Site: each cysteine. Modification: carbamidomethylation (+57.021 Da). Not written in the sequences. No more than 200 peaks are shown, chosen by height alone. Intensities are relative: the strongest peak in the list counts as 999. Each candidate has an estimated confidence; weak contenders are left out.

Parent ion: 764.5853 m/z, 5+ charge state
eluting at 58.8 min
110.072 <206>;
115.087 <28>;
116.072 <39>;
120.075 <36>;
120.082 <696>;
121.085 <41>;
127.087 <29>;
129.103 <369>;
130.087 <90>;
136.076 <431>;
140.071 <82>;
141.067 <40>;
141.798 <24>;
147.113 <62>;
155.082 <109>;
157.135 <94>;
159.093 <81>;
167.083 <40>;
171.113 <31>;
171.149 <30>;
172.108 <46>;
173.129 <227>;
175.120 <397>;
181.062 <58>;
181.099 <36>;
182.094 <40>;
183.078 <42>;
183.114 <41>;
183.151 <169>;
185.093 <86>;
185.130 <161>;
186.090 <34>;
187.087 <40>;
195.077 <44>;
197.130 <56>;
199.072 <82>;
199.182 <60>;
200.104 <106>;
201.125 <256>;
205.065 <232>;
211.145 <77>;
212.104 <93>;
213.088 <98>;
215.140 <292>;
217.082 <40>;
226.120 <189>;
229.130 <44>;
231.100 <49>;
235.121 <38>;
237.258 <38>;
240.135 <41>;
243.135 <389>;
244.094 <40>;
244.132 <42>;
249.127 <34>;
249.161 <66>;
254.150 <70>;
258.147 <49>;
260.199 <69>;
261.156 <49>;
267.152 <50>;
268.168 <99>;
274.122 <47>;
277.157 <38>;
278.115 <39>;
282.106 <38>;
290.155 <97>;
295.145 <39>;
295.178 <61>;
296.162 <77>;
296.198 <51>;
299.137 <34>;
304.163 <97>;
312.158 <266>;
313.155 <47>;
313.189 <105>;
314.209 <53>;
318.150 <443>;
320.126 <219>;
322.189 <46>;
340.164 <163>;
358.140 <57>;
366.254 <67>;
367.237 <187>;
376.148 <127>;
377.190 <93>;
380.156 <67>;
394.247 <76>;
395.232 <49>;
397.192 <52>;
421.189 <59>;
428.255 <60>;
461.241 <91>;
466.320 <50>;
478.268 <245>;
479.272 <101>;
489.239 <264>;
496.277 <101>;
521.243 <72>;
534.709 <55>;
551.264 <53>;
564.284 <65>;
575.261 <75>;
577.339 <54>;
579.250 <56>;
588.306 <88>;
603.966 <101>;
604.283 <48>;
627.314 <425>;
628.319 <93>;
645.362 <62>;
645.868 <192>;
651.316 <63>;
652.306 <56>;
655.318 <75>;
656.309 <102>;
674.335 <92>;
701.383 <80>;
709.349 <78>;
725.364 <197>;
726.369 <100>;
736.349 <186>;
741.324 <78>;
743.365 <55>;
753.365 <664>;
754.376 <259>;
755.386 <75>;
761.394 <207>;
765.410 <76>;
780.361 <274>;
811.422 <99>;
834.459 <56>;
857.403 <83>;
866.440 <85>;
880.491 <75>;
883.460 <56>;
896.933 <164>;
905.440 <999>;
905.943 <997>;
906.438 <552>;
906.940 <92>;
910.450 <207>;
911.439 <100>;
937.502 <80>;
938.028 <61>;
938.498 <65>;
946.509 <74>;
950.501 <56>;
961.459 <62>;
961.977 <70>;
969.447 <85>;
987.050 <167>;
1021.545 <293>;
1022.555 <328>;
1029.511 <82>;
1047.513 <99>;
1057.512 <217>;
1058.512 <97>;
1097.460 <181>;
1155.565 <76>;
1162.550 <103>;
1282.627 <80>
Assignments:
y1 +R: 175.120
y2 +E: 304.163
y5 +TNH: 656.309
y6 +P: 753.365
y6²⁺: 377.190
y10: 1155.565
y16²⁺: 905.440
y16³⁺: 603.966
y17²⁺ +I: 961.977
b2 +ET: 231.100
b6: 743.365
y6-NH3: 736.349
y9-NH3²⁺: 521.243
y16-NH3²⁺: 896.933
b2-H2O: 213.088
b3-H2O: 376.148
b4-H2O: 489.239
b5-H2O: 588.306
b6-H2O: 725.364
b9-H2O: 1047.513
b10-H2O: 1162.550
int SLI-H2O: 296.198
int PTN: 313.155
int SLI: 314.209
int PSANRE: 655.318
immonium H: 110.072
immonium F: 120.082
immonium Y: 136.076
immonium F iso1: 121.085
b6-H2O iso1: 726.369
y16²⁺ iso1: 905.943
y16²⁺ iso2: 906.438
y16²⁺ iso3: 906.940
Match: ETYLVHPPQDTTALESLIPSANREPSAFPTNHER at M+1
Confidence: 60%
Other candidates: other, 40%
Precursor neutral mass: 3817.890 Da (M+1 peak)

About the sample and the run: The sample comes from Homo sapiens. Enzyme: trypsin. Note that fragmentation was by HCD.